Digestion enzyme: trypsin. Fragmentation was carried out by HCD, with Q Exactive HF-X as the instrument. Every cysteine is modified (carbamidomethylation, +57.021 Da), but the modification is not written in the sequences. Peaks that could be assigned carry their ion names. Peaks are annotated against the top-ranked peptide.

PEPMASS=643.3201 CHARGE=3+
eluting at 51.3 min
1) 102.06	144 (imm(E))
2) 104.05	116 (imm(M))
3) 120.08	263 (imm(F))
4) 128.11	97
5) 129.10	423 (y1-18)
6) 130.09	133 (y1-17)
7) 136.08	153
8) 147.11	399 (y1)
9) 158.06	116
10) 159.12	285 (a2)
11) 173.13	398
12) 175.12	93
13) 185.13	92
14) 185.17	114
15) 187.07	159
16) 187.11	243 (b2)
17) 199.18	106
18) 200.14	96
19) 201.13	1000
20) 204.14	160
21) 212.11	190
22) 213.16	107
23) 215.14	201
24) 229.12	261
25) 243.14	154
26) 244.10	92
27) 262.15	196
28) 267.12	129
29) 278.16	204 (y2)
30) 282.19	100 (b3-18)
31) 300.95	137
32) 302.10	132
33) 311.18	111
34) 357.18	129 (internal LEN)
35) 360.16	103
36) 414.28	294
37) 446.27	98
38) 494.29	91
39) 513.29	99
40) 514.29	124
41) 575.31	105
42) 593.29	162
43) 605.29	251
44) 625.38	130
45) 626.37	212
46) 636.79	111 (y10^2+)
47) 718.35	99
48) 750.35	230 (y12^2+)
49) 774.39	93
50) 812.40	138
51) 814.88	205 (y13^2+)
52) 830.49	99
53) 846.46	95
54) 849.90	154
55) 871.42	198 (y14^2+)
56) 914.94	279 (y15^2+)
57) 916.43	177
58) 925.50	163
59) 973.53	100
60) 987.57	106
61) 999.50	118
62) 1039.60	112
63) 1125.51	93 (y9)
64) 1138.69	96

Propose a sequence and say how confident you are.
VSLENLFEQM(ox)KEGEMK - confident, 98%

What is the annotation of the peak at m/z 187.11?
The peak at m/z 187.11 is assigned to b2, which represents the first 2 residues (VS), charge 1+.

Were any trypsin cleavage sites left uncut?
Yes: after K11 (1 in all).

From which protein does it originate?
Translation initiation factor IF-2 (infB, A0A1D2K5S3, Brochothrix thermosphacta), residues 558 to 573.